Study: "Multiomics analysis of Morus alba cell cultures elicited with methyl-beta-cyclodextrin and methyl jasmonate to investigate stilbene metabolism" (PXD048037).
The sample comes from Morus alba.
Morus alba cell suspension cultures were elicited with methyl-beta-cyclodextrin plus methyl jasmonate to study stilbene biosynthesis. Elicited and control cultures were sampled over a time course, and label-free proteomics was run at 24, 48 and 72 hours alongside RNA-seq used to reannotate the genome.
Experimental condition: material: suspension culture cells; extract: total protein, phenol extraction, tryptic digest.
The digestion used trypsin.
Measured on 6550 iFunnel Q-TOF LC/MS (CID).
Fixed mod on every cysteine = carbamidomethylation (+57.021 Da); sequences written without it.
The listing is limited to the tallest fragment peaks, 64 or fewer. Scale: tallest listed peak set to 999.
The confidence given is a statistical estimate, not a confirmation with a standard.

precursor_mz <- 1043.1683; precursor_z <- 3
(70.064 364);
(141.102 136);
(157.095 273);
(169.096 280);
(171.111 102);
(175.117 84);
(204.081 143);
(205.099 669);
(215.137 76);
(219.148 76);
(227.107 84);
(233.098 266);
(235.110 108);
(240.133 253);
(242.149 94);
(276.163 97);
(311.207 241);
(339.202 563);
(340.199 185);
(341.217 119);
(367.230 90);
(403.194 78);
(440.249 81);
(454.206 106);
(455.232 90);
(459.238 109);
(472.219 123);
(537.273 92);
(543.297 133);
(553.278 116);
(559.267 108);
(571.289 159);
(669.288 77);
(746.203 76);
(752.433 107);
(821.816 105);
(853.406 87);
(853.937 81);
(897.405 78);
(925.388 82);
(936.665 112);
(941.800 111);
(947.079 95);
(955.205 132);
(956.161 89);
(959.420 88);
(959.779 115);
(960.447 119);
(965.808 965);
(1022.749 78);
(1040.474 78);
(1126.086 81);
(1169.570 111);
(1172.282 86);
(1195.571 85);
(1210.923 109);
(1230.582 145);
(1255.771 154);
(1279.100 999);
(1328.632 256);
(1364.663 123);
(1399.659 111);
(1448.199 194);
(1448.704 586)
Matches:
1. TMPAAVPAVVFLSGGQSEEEATLNLNAMNK + a potassium ion in place of a proton (+37.956 Da) (site open) (0.40)
Neutral mass: 3126.483 Da
Assignments: {"70.064": "immonium P", "205.099": "a2", "233.098": "b2", "240.133": "int PAA", "242.149": "int AAV", "339.202": "int PAAV", "341.217": "int LNL", "454.206": "b5-H2O", "472.219": "b5", "543.297": "a6", "553.278": "b6-H2O", "571.289": "b6", "1230.582": "y23^2+", "1279.100": "y24^2+", "1328.632": "y25^2+", "1399.659": "y27^2+", "1448.199": "y28^2+", "1448.704": "y28^2+ M+1"}